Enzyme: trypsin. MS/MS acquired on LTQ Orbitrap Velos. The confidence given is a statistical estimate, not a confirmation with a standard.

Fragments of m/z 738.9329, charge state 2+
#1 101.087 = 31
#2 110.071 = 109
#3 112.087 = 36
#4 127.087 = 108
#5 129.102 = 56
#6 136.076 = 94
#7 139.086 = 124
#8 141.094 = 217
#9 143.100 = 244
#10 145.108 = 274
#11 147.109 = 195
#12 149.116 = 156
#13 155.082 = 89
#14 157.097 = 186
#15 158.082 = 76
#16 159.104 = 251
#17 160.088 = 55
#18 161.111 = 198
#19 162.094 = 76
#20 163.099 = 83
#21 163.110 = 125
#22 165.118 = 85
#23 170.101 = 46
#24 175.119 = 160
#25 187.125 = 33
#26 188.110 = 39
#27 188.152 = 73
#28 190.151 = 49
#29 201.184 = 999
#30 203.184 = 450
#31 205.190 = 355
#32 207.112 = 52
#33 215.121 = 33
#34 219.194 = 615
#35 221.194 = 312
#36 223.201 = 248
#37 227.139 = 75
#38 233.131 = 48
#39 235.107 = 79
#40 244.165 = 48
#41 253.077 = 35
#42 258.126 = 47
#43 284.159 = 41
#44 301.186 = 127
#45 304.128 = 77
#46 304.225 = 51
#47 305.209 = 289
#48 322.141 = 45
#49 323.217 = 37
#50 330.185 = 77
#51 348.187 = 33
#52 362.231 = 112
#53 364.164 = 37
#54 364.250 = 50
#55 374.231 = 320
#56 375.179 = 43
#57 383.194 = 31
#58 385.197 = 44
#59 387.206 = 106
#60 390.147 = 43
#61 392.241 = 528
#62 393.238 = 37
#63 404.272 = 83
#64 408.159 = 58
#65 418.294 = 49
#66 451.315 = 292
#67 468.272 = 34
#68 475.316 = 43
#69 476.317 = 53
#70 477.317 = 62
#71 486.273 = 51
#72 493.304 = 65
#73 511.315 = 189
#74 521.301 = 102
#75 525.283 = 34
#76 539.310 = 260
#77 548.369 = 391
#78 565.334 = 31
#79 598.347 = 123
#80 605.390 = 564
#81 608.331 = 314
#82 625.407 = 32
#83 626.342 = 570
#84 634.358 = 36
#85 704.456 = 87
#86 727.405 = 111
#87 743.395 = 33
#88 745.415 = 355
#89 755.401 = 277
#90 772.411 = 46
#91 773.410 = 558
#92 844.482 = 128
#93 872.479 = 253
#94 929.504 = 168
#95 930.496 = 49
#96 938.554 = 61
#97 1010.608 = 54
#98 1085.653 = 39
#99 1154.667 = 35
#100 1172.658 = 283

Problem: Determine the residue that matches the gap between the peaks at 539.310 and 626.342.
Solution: A residue mass of 87.032, that of serine (S), matches the observed gap of 87.032.

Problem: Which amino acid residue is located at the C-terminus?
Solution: Lysine [K].

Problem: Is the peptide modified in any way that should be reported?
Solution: Yes, the peptide carries an iTRAQ 8-plex tag on the N-terminus and an iTRAQ 8-plex tag on K8.

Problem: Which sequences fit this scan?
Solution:
#1 [+304.2054]-SFSFVGPK[+304.2054] 0.99

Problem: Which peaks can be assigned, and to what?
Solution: 451.315 (y1); 548.369 (y2); 605.390 (y3); 704.456 (y4); 938.554 (y6); 392.241 (b1); 539.310 (b2); 626.342 (b3); 773.410 (b4); 872.479 (b5); 929.504 (b6); 521.301 (b2-18); 608.331 (b3-18); 755.401 (b4-18); 364.250 (a1); 511.315 (a2); 598.347 (a3); 745.415 (a4); 844.482 (a5); 305.209 (cleaved tag)

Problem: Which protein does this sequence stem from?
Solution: Uncharacterized protein (PTTT1_LOCUS26087, A0A8J9SN70), residues 9 to 16.

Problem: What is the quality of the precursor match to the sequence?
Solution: Calculated m/z 738.9372 implies an error of -5.8 ppm.

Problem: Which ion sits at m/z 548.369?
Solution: The ion y2 accounts for m/z 548.369: the last 2 residues (PK), charge 1+.

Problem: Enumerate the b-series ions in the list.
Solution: b1, b2, b3, b4, b5 and b6.